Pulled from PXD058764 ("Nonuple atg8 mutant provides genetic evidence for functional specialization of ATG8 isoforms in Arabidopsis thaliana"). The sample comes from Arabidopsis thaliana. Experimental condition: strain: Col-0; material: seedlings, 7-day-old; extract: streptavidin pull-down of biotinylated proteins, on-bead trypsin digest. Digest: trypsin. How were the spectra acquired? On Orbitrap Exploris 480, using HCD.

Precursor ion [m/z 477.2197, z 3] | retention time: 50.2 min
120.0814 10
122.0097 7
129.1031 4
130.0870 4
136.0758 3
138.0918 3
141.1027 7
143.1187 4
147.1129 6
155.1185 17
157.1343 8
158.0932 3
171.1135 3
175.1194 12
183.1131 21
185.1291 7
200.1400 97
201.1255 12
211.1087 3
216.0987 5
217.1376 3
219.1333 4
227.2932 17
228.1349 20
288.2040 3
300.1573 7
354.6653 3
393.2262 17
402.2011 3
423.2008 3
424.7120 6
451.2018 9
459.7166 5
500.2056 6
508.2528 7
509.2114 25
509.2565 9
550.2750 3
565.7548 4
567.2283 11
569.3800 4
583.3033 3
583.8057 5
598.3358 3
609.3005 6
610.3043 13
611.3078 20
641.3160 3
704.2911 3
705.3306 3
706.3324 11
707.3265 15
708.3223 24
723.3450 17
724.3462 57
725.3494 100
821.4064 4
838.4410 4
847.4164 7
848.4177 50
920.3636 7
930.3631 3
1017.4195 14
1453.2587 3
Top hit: IADIPTDHPSC[Methylthio]SK
ID confidence: 0.90
Mods: methylthio (MMTS) blocking on C11; Formula: C59H96N16O21S2; Theoretical neutral mass: 1428.6377 Da; Error: -0.3 ppm; Explained intensity: 14%; Backbone bonds with an ion: 7 of 12; Order not fixed by the main ion series: I1-A2, T6-D7, P9-S12
Labelled peaks:
- 509.2114: y_9(2+)
- 1017.4195: y_9
- 567.2283: y_5
- 157.1343: a_2
- 185.1291: b_2
- 920.3636: y_8
- 300.1573: b_3
- 500.2056: y_9-18(2+)
- 147.1129: y_1
- 129.1031: y_1-18
- 565.7548: y_10(2+)
- 130.0870: y_1-17
- 704.2911: y_6